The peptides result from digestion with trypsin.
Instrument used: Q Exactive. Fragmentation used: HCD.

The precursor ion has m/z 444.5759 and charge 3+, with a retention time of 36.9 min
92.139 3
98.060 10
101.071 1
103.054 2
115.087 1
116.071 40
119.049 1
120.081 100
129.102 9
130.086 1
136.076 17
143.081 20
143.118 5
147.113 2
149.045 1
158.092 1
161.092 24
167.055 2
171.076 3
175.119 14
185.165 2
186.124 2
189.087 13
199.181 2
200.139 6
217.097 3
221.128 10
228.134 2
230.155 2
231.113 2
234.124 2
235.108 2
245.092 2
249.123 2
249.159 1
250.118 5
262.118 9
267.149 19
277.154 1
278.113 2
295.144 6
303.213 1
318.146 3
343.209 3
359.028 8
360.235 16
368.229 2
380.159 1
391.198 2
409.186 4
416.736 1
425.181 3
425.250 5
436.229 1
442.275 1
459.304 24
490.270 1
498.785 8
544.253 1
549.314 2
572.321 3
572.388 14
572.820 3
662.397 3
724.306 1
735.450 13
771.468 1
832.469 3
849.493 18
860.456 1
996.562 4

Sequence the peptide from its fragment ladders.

Neutral mass 1330.706 Da (precursor m/z 444.5759, 3+).

y fragments, read from the C-terminus, starting with one water and one proton (19.018):
y1 175.119: +156.101 = R
y2 303.213: +128.094 = K
y3 360.235: +57.022 = G
y4 459.304: +99.069 = V
y5 572.388: +113.084 = L/I
y6 735.450: +163.062 = Y
y7 849.493: +114.043 = N
y8 996.562: +147.069 = F
From: last y ion; to: whole peptide (MH+); difference: 335.15 = a stretch that the mass alone does not identify

These steps get as far as (335.15 Da)FNYLVGKR, leaving the gaps open. L stands for leucine or isoleucine, which have the same mass.

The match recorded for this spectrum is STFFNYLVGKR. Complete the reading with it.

- STF: calculated 335.148, observed 335.15
Total: 1330.703 Da calculated, 1330.706 Da from the precursor.

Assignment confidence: almost certain, 99%
Peak assignments: y1 at 175.119; y2 at 303.213; y3 at 360.235; y4 at 459.304; y4++ at 230.155; y5 at 572.388; y6 at 735.450; y6++ at 368.229; y7 at 849.493; y7++ at 425.250; y8 at 996.562; y8++ at 498.785; y9++ at 572.321; b2 at 189.087; y1-NH3 at 158.092; y3-NH3 at 343.209; y4-NH3 at 442.275; y7-NH3 at 832.469; y7-NH3++ at 416.736; y8-NH3++ at 490.270; b2-H2O at 171.076; b3-H2O at 318.146; a2 at 161.092; int(GK) at 186.124; int(TF-CO) at 221.128; int(TF-H2O) at 231.113; int(FN-CO) at 234.124; int(TF) at 249.123; int(YL-CO) at 249.159; int(NY-CO) at 250.118; int(FN) at 262.118; int(FF-CO) at 267.149; int(YL) at 277.154; int(NY) at 278.113; int(FF) at 295.144; int(NYL) at 391.198; int(FFN) at 409.186; int(FNY) at 425.181; imm F at 120.081; imm Y at 136.076; y9++ isotope at 572.820